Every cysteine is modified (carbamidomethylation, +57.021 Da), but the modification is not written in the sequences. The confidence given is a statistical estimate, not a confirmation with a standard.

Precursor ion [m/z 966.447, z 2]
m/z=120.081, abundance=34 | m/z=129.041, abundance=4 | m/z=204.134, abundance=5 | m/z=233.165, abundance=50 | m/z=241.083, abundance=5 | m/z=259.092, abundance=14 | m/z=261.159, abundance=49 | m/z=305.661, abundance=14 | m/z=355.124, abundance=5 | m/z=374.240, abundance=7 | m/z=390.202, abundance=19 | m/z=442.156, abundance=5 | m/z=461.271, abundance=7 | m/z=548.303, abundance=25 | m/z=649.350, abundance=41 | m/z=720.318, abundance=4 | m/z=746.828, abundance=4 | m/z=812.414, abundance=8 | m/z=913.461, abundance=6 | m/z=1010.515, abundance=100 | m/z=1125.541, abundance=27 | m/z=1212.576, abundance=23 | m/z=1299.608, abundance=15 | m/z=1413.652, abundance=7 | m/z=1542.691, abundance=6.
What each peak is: 120.081 imm. F, 204.134 y2, 233.165 a2, 241.083 internal EE-18, 259.092 internal EE, 261.159 b2, 374.240 y4, 390.202 b3, 461.271 y5, 548.303 y6, 649.350 y7, 720.318 b6, 812.414 y8, 913.461 y9, 1010.515 y10, 1125.541 y11, 1212.576 y12, 1299.608 y13, 1413.652 y14, 1542.691 y15
Peptide call: FLEENSSDPTYTSSLGGK
Reliability: 0.99
Mods: none | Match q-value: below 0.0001 | From protein: Ephrin type-B receptor 4 (Ephb4, P54761) | Residues: 764-781 | Organism: Mus musculus | Residues the ladder does not order: F1-L2, L15-G16, G17-K18

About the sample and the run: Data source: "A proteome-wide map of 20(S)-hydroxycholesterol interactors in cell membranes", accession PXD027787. Taxonomy: Mus musculus. Proteins were proteolysed with trypsin. The experiment used HCD for fragmentation.